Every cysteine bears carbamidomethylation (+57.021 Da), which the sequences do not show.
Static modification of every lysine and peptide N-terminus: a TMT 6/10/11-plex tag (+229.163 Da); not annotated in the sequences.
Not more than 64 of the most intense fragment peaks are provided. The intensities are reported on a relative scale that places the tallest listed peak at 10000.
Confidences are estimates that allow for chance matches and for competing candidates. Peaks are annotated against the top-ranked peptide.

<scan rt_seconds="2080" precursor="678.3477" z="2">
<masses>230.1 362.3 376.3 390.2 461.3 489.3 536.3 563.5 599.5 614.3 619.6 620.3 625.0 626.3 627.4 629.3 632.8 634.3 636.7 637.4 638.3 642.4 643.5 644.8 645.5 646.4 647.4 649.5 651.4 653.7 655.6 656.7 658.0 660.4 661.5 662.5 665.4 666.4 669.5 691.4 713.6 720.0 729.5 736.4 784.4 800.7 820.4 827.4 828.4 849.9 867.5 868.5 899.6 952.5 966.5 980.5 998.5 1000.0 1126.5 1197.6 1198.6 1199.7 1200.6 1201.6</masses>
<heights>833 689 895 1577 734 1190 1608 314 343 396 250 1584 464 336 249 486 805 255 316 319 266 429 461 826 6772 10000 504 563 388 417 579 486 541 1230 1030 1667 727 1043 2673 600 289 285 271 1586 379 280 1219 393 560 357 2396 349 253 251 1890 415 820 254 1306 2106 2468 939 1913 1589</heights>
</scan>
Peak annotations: 376.3 = y1, 536.3 = y2, 665.4 = y3, 736.4 = y4, 867.5 = y5, 966.5 = y6, 390.2 = b1, 489.3 = b2, 620.3 = b3, 691.4 = b4, 820.4 = b5, 980.5 = b6, 362.3 = a1, 461.3 = a2, 952.5 = a6, 669.5 = p-H2O 2+, 868.5 = y5 isotope
Candidate sequences:
1) CVMAECK	99%
Chemical formula: C50[13C]8H100N12[15N]2O16S3
Explained intensity: 30%
Bonds covered: 6 of 6
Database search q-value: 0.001
Neutral mass: 1354.681 Da
Residues whose order the peaks leave open: none

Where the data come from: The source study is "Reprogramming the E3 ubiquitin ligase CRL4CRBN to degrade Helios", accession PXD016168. The sample was sourced from Homo sapiens. The peptides result from digestion with trypsin. Fragmentation by CID; spectra measured on Orbitrap Fusion Lumos. Fragment tolerance: 0.5 m/z.